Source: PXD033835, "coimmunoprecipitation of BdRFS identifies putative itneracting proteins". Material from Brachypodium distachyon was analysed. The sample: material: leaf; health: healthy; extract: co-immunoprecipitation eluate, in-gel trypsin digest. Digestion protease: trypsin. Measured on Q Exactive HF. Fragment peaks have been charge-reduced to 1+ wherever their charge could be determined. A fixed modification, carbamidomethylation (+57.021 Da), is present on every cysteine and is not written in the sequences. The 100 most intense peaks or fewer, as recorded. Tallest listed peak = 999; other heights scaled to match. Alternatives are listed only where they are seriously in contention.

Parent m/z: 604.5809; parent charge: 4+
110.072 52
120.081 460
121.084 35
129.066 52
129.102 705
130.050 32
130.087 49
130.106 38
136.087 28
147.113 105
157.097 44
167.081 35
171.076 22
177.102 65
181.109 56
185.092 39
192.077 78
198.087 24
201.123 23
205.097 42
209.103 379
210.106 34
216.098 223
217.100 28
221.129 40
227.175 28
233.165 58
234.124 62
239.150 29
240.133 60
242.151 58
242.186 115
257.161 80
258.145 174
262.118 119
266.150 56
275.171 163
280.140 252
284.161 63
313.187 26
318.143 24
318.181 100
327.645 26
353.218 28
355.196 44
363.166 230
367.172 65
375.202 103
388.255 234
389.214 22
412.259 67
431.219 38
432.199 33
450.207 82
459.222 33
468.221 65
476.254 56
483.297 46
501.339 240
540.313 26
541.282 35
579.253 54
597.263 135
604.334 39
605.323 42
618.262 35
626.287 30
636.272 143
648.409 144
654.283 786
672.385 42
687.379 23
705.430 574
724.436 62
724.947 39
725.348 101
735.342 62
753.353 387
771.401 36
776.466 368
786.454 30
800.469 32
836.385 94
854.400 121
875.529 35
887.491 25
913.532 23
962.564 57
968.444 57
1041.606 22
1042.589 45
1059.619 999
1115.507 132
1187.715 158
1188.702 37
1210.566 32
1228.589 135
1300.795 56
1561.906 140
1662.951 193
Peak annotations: 110.072 [imm(H)], 120.081 [imm(F)], 121.084 [imm(F) M+1], 129.066 [internal AG], 129.102 [y1-H2O+], 130.087 [y1-NH3+], 130.106 [y1-H2O+ M+1], 147.113 [y1+], 157.097 [internal GV], 167.081 [internal PS-H2O], 177.102 [internal GF-CO], 181.109 [a2+], 185.092 [internal PS], 198.087 [internal TN-H2O], 201.123 [internal VT], 205.097 [internal GF], 209.103 [b2+], 210.106 [b2+ M+1], 216.098 [internal TN], 217.100 [internal TN M+1], 227.175 [internal LL], 234.124 [internal NF-CO], 242.151 [internal LQ], 242.186 [internal LK], 257.161 [y2-H2O+], 258.145 [y2-NH3+], 262.118 [internal NF], 266.150 [internal PSV-H2O], 275.171 [y2+], 280.140 [b3+], 284.161 [internal PSV], 313.187 [internal KPS], 318.181 [internal GFL], 327.645 [b7++], 353.218 [y6++], 355.196 [internal PSVA], 363.166 [internal TNF], 367.172 [b4+], 375.202 [internal NFL], 388.255 [y3+], 450.207 [b5-H2O+], 468.221 [b5+], 483.297 [y13+++], 501.339 [y4+], 579.253 [b6-H2O+], 597.263 [b6+], 626.287 [a7+], 636.272 [b7-H2O+], 648.409 [y5+], 654.283 [b7+], 705.430 [y6+], 724.436 [y13++], 735.342 [b8-H2O+], 753.353 [b8+], 776.466 [y7+], 836.385 [b9-H2O+], 854.400 [b9+], 875.529 [y8+], 962.564 [y9+], 968.444 [b10+], 1041.606 [y10-H2O+], 1042.589 [y10-NH3+], 1059.619 [y10+], 1115.507 [b11+], 1187.715 [y11+], 1228.589 [b12+], 1300.795 [y12+], 1561.906 [y14+], 1662.951 [y15+]
Rank 1: AHASTEGVTNFLKPSVAGFLLQK
Assignment confidence: confident
Next best: none found
PTMs: none
Molecular formula: C110H175N29O32
Calculated mass: 2414.2958 Da
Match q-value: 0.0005
Organism: Brachypodium distachyon
Precursor neutral mass: 2414.294 Da